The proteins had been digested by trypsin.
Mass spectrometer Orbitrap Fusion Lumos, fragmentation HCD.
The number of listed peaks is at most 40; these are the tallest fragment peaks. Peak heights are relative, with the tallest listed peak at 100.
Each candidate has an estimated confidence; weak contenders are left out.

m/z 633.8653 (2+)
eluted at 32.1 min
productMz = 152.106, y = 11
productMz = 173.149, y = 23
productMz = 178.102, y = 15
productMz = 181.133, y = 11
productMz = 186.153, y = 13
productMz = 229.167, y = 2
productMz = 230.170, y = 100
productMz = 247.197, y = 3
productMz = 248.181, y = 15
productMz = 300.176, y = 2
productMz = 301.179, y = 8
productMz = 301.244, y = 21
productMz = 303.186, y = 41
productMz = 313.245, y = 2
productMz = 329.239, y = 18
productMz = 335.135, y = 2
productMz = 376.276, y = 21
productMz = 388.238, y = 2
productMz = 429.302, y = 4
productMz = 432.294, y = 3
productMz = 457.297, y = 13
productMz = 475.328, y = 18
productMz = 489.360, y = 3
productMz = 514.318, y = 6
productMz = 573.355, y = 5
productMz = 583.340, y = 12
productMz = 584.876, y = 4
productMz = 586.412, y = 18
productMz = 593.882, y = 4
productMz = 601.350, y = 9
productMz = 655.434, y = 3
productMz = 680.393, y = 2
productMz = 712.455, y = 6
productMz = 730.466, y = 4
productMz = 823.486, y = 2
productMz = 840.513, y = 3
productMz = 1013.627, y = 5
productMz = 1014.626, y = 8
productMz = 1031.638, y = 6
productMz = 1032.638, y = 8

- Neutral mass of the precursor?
  M = (m/z − 1.00728) × 2 = 1265.716 Da.

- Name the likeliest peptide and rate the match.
  (tmt)-VQGS(ph)PLK(tmt)
How sure: very high

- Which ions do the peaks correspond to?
  cleaved tag 230.170; a1 301.244; b1 329.239; y1 376.276; a2 429.302; b2 457.297; y2 489.360; b3 514.318; b4-H3PO4 583.340; prec-H3PO4^2 584.876; y3 586.412; y4-H3PO4 655.434; b5-H3PO4 680.393; y5-H3PO4 712.455; y6-H3PO4 840.513